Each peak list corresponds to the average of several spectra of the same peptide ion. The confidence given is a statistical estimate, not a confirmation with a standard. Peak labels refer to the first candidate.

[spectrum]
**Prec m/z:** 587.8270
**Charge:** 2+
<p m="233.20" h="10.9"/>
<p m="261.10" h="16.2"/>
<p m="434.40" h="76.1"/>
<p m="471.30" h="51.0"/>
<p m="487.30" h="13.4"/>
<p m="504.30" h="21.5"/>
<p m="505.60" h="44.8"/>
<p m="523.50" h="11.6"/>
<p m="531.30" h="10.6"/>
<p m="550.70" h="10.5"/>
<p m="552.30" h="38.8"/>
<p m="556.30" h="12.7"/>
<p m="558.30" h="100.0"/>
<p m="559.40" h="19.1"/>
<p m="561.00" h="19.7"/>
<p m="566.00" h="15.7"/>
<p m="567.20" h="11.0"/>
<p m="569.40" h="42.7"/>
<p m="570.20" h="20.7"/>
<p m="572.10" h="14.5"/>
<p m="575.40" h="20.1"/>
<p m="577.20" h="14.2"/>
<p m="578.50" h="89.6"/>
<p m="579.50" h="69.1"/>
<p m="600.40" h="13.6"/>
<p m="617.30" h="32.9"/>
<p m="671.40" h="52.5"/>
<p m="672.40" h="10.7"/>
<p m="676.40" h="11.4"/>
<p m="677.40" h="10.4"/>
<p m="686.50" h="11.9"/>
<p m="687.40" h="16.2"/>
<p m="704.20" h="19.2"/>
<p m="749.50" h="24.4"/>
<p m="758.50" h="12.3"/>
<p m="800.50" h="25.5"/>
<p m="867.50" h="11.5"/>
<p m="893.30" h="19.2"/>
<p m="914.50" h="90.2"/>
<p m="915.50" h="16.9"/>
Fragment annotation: y4 at 471.30, y5 +S at 558.30, y6 +I at 671.40, y7 +E at 800.50, y8 +N at 914.50, y9++ +F at 531.30, b4 at 504.30, b5 +I at 617.30, b4-NH3 at 487.30, b6-NH3 at 687.40, a2 at 233.20, a6 at 676.40, y2 or b2 at 261.10, precursor-H2O++ at 578.50, y5 iso1 at 559.40, y6 iso1 at 672.40, y8 iso1 at 915.50
Shortlist: {"IFNEISPLNK": "99%"}
Mods: none
Molecular formula: C54H87N13O16
Calculated monoisotopic mass: 1173.6394 Da
Share of listed intensity explained: 52%
Bonds covered: 6 of 9
Protein's organism: Schizosaccharomyces pombe

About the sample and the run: Origin (species): Schizosaccharomyces pombe. Acquired with CID fragmentation. Low-resolution MS/MS; allow 0.5 m/z on fragment masses.